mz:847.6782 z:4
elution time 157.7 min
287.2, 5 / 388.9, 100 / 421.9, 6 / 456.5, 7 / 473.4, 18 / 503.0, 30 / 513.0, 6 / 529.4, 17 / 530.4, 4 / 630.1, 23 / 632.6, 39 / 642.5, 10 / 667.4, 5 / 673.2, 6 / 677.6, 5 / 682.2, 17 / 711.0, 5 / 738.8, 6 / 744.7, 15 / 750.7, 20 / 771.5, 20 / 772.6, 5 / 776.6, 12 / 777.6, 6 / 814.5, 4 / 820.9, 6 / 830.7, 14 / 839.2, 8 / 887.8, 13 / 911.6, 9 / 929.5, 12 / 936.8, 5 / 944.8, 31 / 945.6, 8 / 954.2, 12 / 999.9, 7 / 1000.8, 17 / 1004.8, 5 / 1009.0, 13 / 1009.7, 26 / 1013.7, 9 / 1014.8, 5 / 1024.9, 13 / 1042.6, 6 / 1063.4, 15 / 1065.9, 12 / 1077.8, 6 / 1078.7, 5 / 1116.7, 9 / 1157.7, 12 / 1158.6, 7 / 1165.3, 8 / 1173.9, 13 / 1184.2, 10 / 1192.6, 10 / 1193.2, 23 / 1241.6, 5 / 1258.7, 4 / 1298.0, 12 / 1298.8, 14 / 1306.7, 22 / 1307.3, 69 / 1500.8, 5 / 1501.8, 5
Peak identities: 388.9 = y_4 2+, 456.5 = y_2-NH3, 473.4 = y_2, 503.0 = y_6 2+, 529.4 = b_3, 530.4 = b_3 iso1, 630.1 = y_14 3+ or b_10 2+, 632.6 = y_9 2+, 642.5 = b_4, 682.2 = y_10 2+, 711.0 = y_16 3+, 744.7 = y_17 3+, 750.7 = y_11 2+, 771.5 = b_5, 772.6 = b_5 iso1, 776.6 = y_4, 777.6 = y_4 iso1, 830.7 = y_12 2+, 887.8 = y_13 2+, 911.6 = b_7-H2O, 929.5 = b_7, 944.8 = y_14 2+, 954.2 = y_23 3+, 1009.0 = y_15 2+, 1013.7 = b_16 2+, 1024.9 = y_25 3+, 1042.6 = b_8, 1063.4 = b_17 2+, 1065.9 = y_16 2+, 1157.7 = b_9, 1158.6 = b_9 iso1, 1173.9 = y_18 2+, 1192.6 = b_20 2+, 1258.7 = b_10, 1306.7 = b_22 2+, 1500.8 = b_12, 1501.8 = b_12 iso1
Assignment: (+229.16)-SPDLEASLDTLENNC(+57.02)HVGSDIDFRPK(+229.16) - 99%
Elemental formula: C139[13C]8H233N37[15N]2O50S
Explained intensity: 67%
Source protein: Chromatin assembly factor 1 subunit A (CHAF1A, Q13111)
Species: Homo sapiens
Neutral mass: 3386.684 Da
Residues whose order the peaks leave open: P2-D3, A6-S7, G18-D20, I21-D22, F23-R24, P25-K26

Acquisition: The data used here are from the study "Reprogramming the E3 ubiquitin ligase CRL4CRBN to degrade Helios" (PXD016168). Sample species: Homo sapiens. The sample: run type: fraction series; strain: Jurkat; material: cells; health: T-cell acute lymphoblastic leukemia cell line; time: 4 hours; tmt channels: vehicle (DMSO) x3, ALV1 1 µM, ALV2 1 µM; fraction: 21. Proteins were subjected to digestion with trypsin. Recorded with CID fragmentation (instrument: Orbitrap Fusion Lumos). The fragment scans are low resolution (about ±0.5 m/z).